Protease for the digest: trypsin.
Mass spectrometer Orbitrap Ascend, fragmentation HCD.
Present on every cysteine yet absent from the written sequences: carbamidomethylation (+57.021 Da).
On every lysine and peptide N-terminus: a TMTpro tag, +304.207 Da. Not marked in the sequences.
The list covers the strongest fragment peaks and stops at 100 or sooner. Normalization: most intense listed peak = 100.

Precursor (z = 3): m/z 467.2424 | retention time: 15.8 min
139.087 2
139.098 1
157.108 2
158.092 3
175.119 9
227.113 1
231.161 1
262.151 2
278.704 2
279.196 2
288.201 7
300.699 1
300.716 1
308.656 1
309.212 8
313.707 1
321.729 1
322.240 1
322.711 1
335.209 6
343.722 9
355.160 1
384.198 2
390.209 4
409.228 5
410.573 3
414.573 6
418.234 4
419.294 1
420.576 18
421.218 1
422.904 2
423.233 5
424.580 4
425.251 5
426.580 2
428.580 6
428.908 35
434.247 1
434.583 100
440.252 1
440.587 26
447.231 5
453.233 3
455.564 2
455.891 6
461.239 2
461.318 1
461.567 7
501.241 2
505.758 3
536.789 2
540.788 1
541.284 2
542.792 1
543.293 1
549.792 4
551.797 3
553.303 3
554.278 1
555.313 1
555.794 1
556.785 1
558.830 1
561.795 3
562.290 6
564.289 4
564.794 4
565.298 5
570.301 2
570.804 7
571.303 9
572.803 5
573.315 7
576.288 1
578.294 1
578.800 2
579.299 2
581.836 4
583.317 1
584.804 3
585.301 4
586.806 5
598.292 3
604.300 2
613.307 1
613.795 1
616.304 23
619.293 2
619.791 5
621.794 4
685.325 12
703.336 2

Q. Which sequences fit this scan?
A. {"RRS(+79.97)PEQSR": "99%"}

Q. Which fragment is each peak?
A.
- 157.108: y1-H2O
- 158.092: y1-NH3
- 175.119: y1
- 231.161: b1^2
- 262.151: y2
- 300.699: b2-NH3^2
- 308.656: y5^2
- 309.212: b2^2
- 343.722: b3-H3PO4^2
- 355.160: int. PEQ
- 384.198: b3-NH3^2
- 390.209: y3
- 421.218: y7-H3PO4^2
- 434.583: precursor-H3PO4^3
- 461.239: precursor-H2O^3
- 461.318: b1
- 461.567: precursor-NH3^3
- 501.241: y4-H2O
- 505.758: b5^2
- 598.292: y5-H2O
- 604.300: b7-H2O^2
- 613.307: b7^2
- 616.304: y5
- 685.325: y6-H3PO4

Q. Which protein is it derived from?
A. Protein FAM117B (FAM117B, Q6P1L5), residues 178 to 185.